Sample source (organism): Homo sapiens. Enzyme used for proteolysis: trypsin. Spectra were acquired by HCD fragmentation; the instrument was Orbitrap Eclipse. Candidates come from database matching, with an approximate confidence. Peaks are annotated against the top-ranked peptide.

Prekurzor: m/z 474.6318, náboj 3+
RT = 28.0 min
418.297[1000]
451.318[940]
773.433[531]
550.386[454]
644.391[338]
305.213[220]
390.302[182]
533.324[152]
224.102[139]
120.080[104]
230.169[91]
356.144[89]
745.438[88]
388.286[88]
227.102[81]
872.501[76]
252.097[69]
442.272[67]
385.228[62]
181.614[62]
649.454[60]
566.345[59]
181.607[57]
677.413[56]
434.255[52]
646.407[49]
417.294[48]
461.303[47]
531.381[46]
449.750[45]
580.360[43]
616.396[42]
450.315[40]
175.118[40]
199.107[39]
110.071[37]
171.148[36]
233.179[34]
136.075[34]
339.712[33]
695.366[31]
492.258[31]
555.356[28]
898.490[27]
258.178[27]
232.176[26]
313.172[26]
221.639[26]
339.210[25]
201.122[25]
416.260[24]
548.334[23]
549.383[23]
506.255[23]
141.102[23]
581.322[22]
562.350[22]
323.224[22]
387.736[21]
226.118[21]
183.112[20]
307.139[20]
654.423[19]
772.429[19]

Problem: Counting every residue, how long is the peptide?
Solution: The peptide is 7 residues long.

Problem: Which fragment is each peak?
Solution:
451.318 → y1
550.386 → y2
649.454 → y3
418.297 → b1
644.391 → b3
773.433 → b4
872.501 → b5
390.302 → a1
616.396 → a3
745.438 → a4
199.107 → internal-PE-CO
227.102 → internal-PE
356.144 → internal-PEE
305.213 → whole tag

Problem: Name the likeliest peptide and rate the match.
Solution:
* [+304.2071]-LPEEVVK[+304.2071]	98%

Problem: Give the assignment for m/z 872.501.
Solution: The ion b5 gives the peak at m/z 872.501; it corresponds to the first 5 residues (LPEEV), charge 1+.

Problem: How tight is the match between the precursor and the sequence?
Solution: From the calculated m/z, 474.6335, an error of -3.6 ppm follows.

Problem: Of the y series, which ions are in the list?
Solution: y1, y2 and y3.

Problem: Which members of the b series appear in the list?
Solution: b1, b3, b4 and b5.